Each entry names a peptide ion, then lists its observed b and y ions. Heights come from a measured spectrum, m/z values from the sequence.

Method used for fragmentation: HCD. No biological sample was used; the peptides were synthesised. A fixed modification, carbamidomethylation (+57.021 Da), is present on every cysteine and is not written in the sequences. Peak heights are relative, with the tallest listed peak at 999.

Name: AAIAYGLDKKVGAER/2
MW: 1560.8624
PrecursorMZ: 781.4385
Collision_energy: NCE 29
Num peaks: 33
143.081 80 b2
175.119 250 y1
256.166 949 b3
304.162 50 y2
327.203 659 b4
375.199 40 y3
394.243 40 y7^2
432.220 330 y4
451.756 40 y8^2
490.266 80 b5
508.298 50 y9^2
531.289 300 y5
536.809 370 y10^2
547.287 150 b6
618.341 829 y11^2
653.859 999 y12^2
659.383 310 y6
660.372 100 b7
710.401 659 y13^2
745.920 210 y14^2
775.398 80 b8
787.478 639 y7
902.505 410 y8
903.493 100 b9
1015.589 210 y9
1031.588 70 b10
1072.611 949 y10
1130.657 70 b11
1235.674 619 y11
1258.715 20 b13
1306.711 420 y12
1387.758 60 b14
1419.795 20 y13

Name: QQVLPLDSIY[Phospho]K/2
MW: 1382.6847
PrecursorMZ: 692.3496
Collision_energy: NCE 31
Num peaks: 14
147.113 100 y1
257.124 100 b2
356.193 110 b3
390.142 280 y2
458.215 120 y7^2
469.277 10 b4
503.227 70 y3
514.757 30 y8^2
590.259 140 y4
705.286 80 y5
818.370 30 y6
915.422 999 y7
1028.506 200 y8
1127.575 170 y9

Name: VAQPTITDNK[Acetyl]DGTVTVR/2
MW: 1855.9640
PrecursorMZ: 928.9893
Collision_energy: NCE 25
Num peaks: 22
171.113 40 b2
175.119 40 y1
274.187 20 y2
299.171 130 b3
375.235 90 y3
474.303 30 y4
497.272 20 b5
610.356 80 b6
632.373 70 y6
711.404 10 b7
747.400 40 y7
779.907 999 y14^2
826.430 20 b8
843.936 200 y15^2
879.455 20 y16^2
917.505 20 y8
1031.548 70 y9
1146.575 100 y10
1247.623 320 y11
1360.707 60 y12
1461.754 30 y13
1558.807 330 y14